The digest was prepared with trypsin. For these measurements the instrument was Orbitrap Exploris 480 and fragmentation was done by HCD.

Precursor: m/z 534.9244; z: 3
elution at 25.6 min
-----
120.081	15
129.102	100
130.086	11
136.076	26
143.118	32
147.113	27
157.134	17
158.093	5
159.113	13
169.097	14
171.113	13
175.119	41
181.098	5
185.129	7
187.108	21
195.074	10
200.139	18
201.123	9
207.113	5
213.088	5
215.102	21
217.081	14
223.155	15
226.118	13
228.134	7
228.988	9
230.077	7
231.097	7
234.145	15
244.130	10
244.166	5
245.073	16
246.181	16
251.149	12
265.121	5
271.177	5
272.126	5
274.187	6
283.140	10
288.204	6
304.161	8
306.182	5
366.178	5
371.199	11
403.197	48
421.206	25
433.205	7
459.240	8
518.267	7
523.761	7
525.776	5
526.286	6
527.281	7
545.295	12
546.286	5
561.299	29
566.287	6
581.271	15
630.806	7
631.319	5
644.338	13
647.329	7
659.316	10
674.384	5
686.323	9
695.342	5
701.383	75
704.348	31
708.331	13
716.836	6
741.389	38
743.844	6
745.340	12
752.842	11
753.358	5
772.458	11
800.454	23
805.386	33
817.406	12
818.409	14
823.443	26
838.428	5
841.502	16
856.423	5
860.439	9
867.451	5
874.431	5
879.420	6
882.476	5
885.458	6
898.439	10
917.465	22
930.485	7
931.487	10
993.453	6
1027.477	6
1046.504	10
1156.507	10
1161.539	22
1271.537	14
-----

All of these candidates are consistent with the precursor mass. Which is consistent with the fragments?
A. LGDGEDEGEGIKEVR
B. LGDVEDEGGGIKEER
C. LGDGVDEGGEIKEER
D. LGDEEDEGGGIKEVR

Answer C: LGDGVDEGGEIKEER. b and y ion matches: 8 for A, 9 for B, 17 for C and 6 for D.

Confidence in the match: 99%
Ion assignments: 175.119 y1, 304.161 y2, 433.205 y3, 561.299 y4, 674.384 y5, 860.439 y7, 917.465 y8, 459.240 y8 2+, 1046.504 y9, 523.761 y9 2+, 1161.539 y10, 581.271 y10 2+, 630.806 y11 2+, 659.316 y12 2+, 716.836 y13 2+, 745.340 y14 2+, 171.113 b2, 158.093 y1-NH3, 143.118 a2, 230.077 int GDG, 272.126 int DGV